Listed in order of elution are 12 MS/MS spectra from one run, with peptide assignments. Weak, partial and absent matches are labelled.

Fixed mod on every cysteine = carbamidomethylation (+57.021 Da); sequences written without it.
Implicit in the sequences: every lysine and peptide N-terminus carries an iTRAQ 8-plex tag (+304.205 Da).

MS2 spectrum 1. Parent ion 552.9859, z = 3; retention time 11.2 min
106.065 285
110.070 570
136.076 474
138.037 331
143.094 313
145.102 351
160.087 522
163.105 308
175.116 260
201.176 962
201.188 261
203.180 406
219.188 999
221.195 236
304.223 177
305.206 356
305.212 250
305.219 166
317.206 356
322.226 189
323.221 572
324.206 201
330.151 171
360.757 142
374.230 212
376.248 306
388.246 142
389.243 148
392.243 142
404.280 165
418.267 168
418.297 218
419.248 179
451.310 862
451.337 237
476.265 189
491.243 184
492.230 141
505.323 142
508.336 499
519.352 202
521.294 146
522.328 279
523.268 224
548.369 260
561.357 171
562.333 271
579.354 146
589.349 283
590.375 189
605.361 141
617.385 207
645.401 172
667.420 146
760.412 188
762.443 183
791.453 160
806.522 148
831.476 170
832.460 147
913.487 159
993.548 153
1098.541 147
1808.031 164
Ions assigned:
ion	m/z
y_1	451.310
y_2	508.336
b_2	419.248
b_3	476.265
b_4	589.349
b_7	760.412
a_4	561.357
whole tag	305.206
Sequences that fit:
  GGGLGGGAGGGFGK [75%]
  another sequence or form [25%]

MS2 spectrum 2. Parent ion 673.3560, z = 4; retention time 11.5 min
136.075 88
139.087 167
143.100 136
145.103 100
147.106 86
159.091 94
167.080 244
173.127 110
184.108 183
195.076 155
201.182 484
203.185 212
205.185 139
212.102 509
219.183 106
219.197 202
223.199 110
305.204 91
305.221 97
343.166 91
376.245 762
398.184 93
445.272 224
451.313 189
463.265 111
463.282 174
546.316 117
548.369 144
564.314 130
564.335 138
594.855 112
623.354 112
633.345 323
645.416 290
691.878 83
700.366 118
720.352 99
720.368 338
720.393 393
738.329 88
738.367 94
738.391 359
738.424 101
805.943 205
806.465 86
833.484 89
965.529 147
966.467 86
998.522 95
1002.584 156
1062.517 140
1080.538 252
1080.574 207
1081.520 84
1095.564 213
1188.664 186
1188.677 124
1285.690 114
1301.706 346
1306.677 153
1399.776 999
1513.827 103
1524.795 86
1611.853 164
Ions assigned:
ion	m/z
y_1	451.313
y_2	548.369
y_3	645.416
y_6	1002.584
y_7	1188.677
y_7 2+	594.855
y_9	1399.776
y_10	1513.827
y_11 2+	805.943
b_1	376.245
b_2	463.282
b_3	564.335
b_5	738.391
b_7	965.529
b_8	1080.538
y_8-NH3	1285.690
y_9-NH3 2+	691.878
b_2-H2O	445.272
b_3-H2O	546.316
b_4-H2O	633.345
b_5-H2O	720.393
b_8-H2O	1062.517
int(PN-CO)	184.108
int(PN)	212.102
int(PNW)	398.184
immonium W	159.091
Sequences that fit:
  ASTSSLNDPNPNWSNRPPK [99%]
PTMs: only the fixed ones
Molecular formula: C102[13C]14H184N34[15N]2O37
Share of listed intensity explained: 53%

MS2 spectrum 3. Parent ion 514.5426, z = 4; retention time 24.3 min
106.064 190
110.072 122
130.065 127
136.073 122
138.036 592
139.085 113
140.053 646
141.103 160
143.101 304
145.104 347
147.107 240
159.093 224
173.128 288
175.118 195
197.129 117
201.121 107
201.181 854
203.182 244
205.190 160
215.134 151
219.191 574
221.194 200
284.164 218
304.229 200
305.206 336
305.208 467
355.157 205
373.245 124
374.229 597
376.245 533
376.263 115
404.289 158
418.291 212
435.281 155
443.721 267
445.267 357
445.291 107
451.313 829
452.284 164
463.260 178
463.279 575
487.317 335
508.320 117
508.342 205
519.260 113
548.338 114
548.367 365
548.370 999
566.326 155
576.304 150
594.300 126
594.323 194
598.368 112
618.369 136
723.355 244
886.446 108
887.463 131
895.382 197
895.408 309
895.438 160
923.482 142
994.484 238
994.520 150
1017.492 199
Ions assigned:
ion	m/z
y_1	451.313
y_2	548.370
b_1	376.245
b_3	594.323
b_4	723.355
b_6	895.408
b_7	994.484
b_3-H2O	576.304
a_3	566.326
Sequences that fit:
  AAM(+15.99)EDGVLTVTVPK [99%]
PTMs: oxidation on M3
Molecular formula: C76[13C]14H155N21[15N]2O28S
Share of listed intensity explained: 22%

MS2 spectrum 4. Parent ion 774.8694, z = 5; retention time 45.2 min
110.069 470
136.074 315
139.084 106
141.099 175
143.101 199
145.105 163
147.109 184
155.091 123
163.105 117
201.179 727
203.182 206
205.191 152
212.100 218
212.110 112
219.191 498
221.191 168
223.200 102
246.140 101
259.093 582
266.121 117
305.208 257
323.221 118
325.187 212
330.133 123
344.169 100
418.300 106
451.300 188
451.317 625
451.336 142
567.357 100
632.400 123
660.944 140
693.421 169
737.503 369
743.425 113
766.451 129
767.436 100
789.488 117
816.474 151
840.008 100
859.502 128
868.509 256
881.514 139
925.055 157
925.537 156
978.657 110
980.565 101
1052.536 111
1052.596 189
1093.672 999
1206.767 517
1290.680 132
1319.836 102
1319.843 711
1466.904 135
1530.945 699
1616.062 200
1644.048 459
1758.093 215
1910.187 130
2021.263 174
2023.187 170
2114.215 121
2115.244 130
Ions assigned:
ion	m/z
y_1	451.317
y_7	1466.904
y_9 2+	840.008
y_10 2+	868.509
y_11 2+	925.055
y_13	2114.215
b_1	737.503
b_3	978.657
b_4	1093.672
b_5	1206.767
b_6	1319.843
b_8	1530.945
b_9	1644.048
y_10-H2O 2+	859.502
y_12-NH3 2+	980.565
int(LPN)	325.187
immonium H	110.069
Sequences that fit:
  KLQDILPNIIHQLGPDNLENLKK [99%]
PTMs: only the fixed ones
Molecular formula: C147[13C]28H297N45[15N]4O47
Share of listed intensity explained: 42%

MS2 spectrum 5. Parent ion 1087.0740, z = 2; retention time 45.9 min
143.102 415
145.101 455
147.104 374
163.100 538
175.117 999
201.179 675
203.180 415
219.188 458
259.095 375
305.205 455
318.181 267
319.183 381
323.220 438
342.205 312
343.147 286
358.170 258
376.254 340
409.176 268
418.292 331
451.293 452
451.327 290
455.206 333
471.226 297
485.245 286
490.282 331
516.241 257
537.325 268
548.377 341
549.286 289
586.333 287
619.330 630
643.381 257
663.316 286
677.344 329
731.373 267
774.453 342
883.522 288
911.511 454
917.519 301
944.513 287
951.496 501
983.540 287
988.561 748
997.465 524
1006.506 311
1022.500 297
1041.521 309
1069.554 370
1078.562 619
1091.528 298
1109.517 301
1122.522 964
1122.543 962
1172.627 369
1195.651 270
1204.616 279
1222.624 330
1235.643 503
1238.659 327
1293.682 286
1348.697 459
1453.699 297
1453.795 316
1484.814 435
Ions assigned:
ion	m/z
y_1	175.117
y_8	951.496
b_2	490.282
b_3	619.330
b_7	1022.500
b_8	1109.517
b_9	1222.624
y_5-NH3	663.316
y_12-H2O	1348.697
b_8-H2O	1091.528
b_9-H2O	1204.616
Sequences that fit:
  GQETSTNSIASIFAWTR [90%]
PTMs: only the fixed ones
Molecular formula: C88[13C]7H149N26[15N]O31
Share of listed intensity explained: 19%

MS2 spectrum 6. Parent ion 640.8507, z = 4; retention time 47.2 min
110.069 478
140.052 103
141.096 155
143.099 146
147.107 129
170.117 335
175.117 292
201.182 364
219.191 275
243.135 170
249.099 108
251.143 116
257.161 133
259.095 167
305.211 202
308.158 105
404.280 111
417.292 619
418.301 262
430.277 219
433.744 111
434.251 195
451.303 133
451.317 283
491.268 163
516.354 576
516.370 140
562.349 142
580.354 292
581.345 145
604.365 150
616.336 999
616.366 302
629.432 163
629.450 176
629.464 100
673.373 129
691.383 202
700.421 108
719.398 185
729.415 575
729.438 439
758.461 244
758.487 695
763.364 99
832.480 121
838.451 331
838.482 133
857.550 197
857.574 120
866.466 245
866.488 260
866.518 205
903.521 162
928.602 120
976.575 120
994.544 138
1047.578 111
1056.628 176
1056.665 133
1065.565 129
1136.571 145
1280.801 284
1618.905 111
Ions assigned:
ion	m/z
y_1	451.317
y_2	580.354
b_1	434.251
b_2	491.268
b_4	691.383
b_5	838.451
y_2-H2O	562.349
b_4-H2O	673.373
whole tag	305.211
Sequences that fit:
  EGLSFLETSALEATNIEK [55%]
  EGLSFVETSALESINVEK [35%]

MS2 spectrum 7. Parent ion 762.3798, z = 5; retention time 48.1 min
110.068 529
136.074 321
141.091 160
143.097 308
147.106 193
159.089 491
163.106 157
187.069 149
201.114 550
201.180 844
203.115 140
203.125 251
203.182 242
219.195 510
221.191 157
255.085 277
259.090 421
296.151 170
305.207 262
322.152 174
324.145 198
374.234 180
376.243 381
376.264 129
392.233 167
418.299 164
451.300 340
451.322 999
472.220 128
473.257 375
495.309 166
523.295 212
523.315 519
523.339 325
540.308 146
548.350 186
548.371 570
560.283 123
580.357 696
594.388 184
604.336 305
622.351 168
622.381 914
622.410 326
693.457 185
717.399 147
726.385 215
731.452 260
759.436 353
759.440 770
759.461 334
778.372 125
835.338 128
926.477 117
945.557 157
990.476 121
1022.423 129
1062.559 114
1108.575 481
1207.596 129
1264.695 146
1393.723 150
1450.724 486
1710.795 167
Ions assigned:
ion	m/z
y_1	451.322
y_2	580.357
y_3	693.457
b_1	376.243
b_2	523.315
b_3	622.381
b_4	759.440
b_5 2+	473.257
b_6	1108.575
b_7 2+	604.336
b_8	1264.695
b_9	1393.723
b_10	1450.724
b_12	1710.795
y_4-NH3 2+	374.234
a_3	594.388
int(GE)	187.069
int(EE)	259.090
int(HW-CO)	296.151
int(HW)	324.145
immonium H	110.068
immonium Y	136.074
immonium W	159.089
Sequences that fit:
  AFVHWYVGEGMEEGEFSEAREDLAALEK [99%]
PTMs: only the fixed ones
Molecular formula: C157[13C]14H255N41[15N]2O53S
Share of listed intensity explained: 49%

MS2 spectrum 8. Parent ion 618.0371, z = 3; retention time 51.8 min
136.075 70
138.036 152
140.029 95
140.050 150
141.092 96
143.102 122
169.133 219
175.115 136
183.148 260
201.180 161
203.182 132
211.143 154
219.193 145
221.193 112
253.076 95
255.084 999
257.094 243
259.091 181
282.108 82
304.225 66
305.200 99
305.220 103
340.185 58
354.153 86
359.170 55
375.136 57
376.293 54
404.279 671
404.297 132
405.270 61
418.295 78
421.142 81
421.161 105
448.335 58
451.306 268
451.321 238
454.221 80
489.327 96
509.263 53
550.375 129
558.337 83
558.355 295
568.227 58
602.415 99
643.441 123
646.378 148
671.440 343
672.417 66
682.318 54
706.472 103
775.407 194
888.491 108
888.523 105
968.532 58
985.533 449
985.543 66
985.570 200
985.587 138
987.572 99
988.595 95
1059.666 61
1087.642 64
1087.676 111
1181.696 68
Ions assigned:
ion	m/z
y_5	646.378
y_6	775.407
y_7	888.491
y_8	985.543
b_1	404.279
b_3	558.355
b_4	671.440
y_8-NH3	968.532
b_8-H2O	1059.666
a_1	376.293
a_4	643.441
int(PIE)	340.185
int(NMI)	359.170
Sequences that fit:
  VPGLPVPIENMILR [99%]
PTMs: only the fixed ones
Molecular formula: C78[13C]7H146N21[15N]O21S
Share of listed intensity explained: 24%
Species: Arachis hypogaea

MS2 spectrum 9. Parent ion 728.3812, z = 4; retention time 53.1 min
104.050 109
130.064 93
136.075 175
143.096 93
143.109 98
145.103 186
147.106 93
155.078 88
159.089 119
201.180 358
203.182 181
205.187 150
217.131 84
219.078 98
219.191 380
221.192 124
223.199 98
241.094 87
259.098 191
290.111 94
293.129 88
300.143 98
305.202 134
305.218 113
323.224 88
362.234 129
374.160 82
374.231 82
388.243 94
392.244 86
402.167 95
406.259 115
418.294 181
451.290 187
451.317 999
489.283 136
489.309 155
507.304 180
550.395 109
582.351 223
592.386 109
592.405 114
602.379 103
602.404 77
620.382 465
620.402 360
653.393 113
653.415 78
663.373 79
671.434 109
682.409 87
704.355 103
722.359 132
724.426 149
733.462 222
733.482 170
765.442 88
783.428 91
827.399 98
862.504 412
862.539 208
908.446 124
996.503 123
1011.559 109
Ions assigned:
ion	m/z
y_1	451.317
y_2	582.351
y_3	653.393
y_4	724.426
b_1	406.259
b_2	507.304
b_3	620.402
b_4	733.482
b_5	862.504
b_3-H2O	602.379
a_3	592.405
immonium M	104.050
Sequences that fit:
  TTLIEPTSGNMGISMAFMAAMK [90%]
PTMs: only the fixed ones
Molecular formula: C112[13C]14H212N30[15N]2O37S4
Share of listed intensity explained: 30%

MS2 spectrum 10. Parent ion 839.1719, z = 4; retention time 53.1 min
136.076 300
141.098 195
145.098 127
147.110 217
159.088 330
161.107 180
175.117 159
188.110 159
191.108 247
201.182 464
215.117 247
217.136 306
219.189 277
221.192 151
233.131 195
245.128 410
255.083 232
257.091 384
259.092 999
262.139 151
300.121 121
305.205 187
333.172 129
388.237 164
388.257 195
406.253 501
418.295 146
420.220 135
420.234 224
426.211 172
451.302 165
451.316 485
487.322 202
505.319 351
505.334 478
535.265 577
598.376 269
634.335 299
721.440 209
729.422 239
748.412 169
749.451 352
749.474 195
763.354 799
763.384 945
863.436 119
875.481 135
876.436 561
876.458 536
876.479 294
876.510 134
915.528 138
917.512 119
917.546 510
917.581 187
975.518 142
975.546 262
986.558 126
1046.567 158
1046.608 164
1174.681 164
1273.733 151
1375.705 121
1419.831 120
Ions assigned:
ion	m/z
y_1	451.316
y_2	598.376
b_1	420.234
b_2	535.265
b_3	634.335
b_4	763.384
b_5	876.458
b_6	975.518
b_7	1046.567
immonium Y	136.076
Sequences that fit:
  DDVELVAVNDPFISTDYM(+15.99)TYM(+15.99)FK [85%]
  another sequence or form [15%]
PTMs: oxidation on M18 and oxidation on M21
Molecular formula: C137[13C]14H229N31[15N]2O48S2
Share of listed intensity explained: 22%

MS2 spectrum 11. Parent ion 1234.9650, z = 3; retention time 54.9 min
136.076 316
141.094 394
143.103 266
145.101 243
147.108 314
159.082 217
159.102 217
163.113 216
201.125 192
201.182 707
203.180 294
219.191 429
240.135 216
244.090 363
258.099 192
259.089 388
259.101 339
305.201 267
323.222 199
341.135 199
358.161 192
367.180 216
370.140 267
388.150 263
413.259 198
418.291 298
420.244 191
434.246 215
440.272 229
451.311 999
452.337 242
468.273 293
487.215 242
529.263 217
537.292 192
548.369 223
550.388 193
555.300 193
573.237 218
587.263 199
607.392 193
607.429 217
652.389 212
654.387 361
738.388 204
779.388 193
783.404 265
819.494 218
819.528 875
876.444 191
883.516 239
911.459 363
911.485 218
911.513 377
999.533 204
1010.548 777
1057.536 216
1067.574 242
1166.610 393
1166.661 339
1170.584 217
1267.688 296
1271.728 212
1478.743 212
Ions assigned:
ion	m/z
y_1	451.311
y_2	550.388
y_5	819.528
b_1	468.273
b_2	555.300
b_3	654.387
b_4	783.404
b_5	911.485
b_6	1010.548
b_7	1067.574
b_9	1267.688
b_2-H2O	537.292
b_11-NH3	1478.743
a_1	440.272
immonium Y	136.076
Sequences that fit:
  YSVEQVGVTVEFYGGELNGVSYSDPATVK [90%]
PTMs: only the fixed ones
Molecular formula: C153[13C]14H256N38[15N]2O54
Share of listed intensity explained: 31%

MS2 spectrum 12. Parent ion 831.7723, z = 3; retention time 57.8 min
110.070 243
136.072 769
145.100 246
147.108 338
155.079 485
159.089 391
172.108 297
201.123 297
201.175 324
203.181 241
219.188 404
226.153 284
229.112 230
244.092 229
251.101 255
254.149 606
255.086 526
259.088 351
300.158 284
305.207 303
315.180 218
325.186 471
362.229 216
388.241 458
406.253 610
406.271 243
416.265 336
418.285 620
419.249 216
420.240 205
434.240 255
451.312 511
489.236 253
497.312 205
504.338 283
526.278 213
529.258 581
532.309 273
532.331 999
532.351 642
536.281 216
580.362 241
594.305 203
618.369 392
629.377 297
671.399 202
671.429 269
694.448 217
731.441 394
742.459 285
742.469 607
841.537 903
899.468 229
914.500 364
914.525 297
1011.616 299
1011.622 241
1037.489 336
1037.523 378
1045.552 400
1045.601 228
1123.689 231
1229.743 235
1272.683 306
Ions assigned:
ion	m/z
y_4	416.265
y_7	671.429
y_9	914.500
y_10	1045.552
y_12	1272.683
b_1	406.253
b_8	1037.523
a_3	532.331
Sequences that fit:
  TPGFSGADLANLMNEAAILAGR [90%]
PTMs: only the fixed ones
Molecular formula: C101[13C]7H177N30[15N]O34S
Share of listed intensity explained: 16%

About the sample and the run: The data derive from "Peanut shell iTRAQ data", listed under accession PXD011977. Organism: Arachis hypogaea. For digestion, trypsin was used. Spectra were acquired on TripleTOF 5600.